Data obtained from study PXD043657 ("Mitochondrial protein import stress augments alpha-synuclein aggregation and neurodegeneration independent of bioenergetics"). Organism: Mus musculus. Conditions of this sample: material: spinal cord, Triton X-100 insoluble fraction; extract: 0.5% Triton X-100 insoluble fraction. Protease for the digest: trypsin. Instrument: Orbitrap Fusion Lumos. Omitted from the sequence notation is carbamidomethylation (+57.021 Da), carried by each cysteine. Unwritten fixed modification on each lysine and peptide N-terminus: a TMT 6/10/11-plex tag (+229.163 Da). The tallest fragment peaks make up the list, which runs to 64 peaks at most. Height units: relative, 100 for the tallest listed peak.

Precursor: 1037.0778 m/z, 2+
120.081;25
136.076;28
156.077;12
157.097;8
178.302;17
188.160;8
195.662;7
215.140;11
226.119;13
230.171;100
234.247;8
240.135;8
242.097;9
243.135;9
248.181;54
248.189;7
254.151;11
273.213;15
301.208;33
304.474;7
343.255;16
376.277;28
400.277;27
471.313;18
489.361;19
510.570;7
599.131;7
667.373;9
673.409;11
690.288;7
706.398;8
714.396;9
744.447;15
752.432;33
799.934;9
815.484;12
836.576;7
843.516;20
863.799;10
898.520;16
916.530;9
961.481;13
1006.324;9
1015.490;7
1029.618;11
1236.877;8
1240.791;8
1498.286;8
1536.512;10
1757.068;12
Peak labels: 752.432: y6, 301.208: b1 +A, 400.277: b2 +V, 471.313: b3 +A, 673.409: b5 +TT, 744.447: b6 +A, 843.516: b7 +V, 273.213: a1, 136.076: imm(Y), 230.171: tag ion
Candidate peptides:
- AVATTAVISYDYLTSLR [fairly confident]
Mods: only the fixed ones
Mass error: +2.6 ppm
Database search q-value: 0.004
Protein match: AarF domain-containing protein kinase 1 (Adck1, Q9D0L4)
Protein's organism: Mus musculus
Observed mass: 2072.141 Da
Residues the ladder does not order: I8-D11, Y12-R17